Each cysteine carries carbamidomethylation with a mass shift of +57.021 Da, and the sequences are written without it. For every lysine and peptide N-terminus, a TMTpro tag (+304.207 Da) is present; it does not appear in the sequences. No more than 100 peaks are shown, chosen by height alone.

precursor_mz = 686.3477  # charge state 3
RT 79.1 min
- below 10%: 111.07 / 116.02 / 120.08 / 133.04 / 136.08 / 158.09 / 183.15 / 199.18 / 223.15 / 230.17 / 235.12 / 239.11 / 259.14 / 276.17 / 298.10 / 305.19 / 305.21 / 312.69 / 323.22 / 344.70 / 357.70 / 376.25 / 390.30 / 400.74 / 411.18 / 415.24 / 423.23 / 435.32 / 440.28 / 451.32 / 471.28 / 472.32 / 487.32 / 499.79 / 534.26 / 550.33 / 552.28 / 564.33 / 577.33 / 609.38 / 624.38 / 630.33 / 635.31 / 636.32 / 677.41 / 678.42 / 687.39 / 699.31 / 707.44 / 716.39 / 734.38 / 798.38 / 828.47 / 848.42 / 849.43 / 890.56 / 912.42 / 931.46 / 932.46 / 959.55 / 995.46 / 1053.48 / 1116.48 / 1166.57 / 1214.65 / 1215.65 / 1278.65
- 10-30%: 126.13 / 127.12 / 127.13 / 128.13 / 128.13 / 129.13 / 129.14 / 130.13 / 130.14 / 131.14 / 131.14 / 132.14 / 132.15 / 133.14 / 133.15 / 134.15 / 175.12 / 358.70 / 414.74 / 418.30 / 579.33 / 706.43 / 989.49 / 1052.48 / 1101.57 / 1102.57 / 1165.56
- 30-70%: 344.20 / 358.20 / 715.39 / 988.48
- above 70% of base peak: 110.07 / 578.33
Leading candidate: LCHLLGM(ox)NVM(ox)EFTR [very strong]
PTMs: oxidation on M7 and oxidation on M10 | Bond coverage: 13 of 13 | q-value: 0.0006 | Protein's organism: Homo sapiens | Measured neutral mass: 2056.021 Da | Residues whose order the peaks leave open: none
Matched peaks:
110.07  imm. H
111.07  imm. H M+1
120.08  imm. F
126.13  tag reporter
127.12  tag reporter
127.13  tag reporter
128.13  tag reporter
128.13  tag reporter
129.13  tag reporter
129.14  tag reporter
130.13  tag reporter
130.14  tag reporter
131.14  tag reporter
131.14  tag reporter
132.14  tag reporter
132.15  tag reporter
133.04  imm. C(cam)
133.14  tag reporter
133.15  tag reporter
134.15  tag reporter
158.09  y1-NH3
175.12  y1
259.14  y2-NH3
276.17  y2
298.10  int CH
305.21  cleaved tag
358.20  b3++
358.70  b3++ M+1
390.30  a1
411.18  int CHL
414.74  b4++
415.24  b4++ M+1
418.30  b1
423.23  y3
471.28  b5++
499.79  b6++
534.26  y4-H2O
550.33  a2
552.28  y4
578.33  b2
579.33  b2 M+1
630.33  b8++
635.31  y5-CH4SO
636.32  y5-CH4SO M+1
699.31  y5
715.39  b3
716.39  b3 M+1
734.38  y6-CH4SO
798.38  y6
828.47  b4
848.42  y7-CH4SO
849.43  y7-CH4SO M+1
912.42  y7
995.46  y8-CH4SO
1052.48  y9-CH4SO
1053.48  y9-CH4SO M+1
1116.48  y9
1165.56  y10-CH4SO
1166.57  y10-CH4SO M+1
1278.65  y11-CH4SO

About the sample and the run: Sample species: Homo sapiens. Digestion: trypsin. Mass spectrometer Orbitrap Exploris 480, fragmentation HCD.